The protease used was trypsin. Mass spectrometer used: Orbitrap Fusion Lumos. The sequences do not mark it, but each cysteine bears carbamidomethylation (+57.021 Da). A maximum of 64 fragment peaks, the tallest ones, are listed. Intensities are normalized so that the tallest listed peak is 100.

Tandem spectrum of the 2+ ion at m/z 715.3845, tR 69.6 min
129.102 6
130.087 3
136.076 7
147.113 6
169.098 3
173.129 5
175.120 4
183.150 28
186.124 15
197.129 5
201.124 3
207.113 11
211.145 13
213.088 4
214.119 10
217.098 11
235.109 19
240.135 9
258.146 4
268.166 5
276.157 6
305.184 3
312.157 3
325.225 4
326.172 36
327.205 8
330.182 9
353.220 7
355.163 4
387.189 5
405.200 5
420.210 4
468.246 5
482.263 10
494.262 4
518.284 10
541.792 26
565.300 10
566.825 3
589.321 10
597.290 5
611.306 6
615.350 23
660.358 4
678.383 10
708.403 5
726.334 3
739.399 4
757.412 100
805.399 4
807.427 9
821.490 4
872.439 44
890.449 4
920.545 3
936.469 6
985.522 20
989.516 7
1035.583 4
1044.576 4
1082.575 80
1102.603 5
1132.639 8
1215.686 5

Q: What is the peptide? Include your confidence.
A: FSIPLDPAALEEK
Assignment confidence: 0.99
Lower-ranked matches: none in contention

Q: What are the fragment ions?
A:
147.113,y1
276.157,y2
405.200,y3
518.284,y4
589.321,y5
660.358,y6
757.412,y7
872.439,y8
985.522,y9
1082.575,y10
541.792,y10^2
235.109,b2
129.102,y1-H2O
130.087,y1-NH3
258.146,y2-H2O
387.189,y3-H2O
739.399,y7-H2O
217.098,b2-H2O
330.182,b3-H2O
207.113,a2
169.098,int(PA)
173.129,int(SI-CO)
183.150,int(IP-CO)
201.124,int(SI)
211.145,int(IP)
213.088,int(DP)
240.135,int(PAA)
326.172,int(PLD)
353.220,int(PAAL)
355.163,int(DPAA)
482.263,int(PAALE)
494.262,int(PLDPA)
565.300,int(PLDPAA)
611.306,int(PAALEE)
Probable second peptide in the scan: NVLIVEDIIDTGK (2+, m/z 714.90): b2 214.119, y3 305.184, b3 327.205, y4 420.210, y8 890.449, y9 989.516, y10 1102.603, y11 1215.686